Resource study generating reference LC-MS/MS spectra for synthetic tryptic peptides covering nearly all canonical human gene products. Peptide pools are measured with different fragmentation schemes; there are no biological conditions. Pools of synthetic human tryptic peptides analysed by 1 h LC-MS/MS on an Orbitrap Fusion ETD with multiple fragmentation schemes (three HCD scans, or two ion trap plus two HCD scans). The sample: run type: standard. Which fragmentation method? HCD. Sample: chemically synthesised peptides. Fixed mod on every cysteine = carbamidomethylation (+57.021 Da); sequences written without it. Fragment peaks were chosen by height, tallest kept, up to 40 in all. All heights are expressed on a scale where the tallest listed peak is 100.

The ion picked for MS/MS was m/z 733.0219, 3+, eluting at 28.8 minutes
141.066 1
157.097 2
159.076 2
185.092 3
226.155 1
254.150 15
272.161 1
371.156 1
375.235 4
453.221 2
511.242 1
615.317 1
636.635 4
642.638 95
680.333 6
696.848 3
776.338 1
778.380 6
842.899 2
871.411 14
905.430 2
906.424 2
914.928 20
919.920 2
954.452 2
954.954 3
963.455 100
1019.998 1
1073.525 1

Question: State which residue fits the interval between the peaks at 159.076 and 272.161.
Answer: A difference of 113.085 is observed; it matches leucine or isoleucine (L/I), residue mass 113.084.

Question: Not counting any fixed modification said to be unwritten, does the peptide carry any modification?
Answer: No reportable modification.

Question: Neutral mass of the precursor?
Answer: The value is 2196.044 Da, the product of (m/z − 1.00728) and 3.

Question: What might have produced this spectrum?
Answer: GTIPSGEYYRPAPSSSGDSLR 0.99

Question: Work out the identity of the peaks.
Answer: 375.24 is y3, 905.43 is y9, 453.22 is y9^2, 1073.53 is y11, 615.32 is y12^2, 696.85 is y13^2, 778.38 is y14^2, 842.90 is y15^2, 871.41 is y16^2, 914.93 is y17^2, 963.46 is y18^2, 642.64 is y18^3, 1020.00 is y19^2, 680.33 is y19^3, 159.08 is b2, 272.16 is b3, 954.45 is y18-H2O^2, 141.07 is b2-H2O, 254.15 is b3-H2O, 157.10 is int(PS-CO), 185.09 is int(PS), 371.16 is int(PSGE), 954.95 is y18-H2O^2+i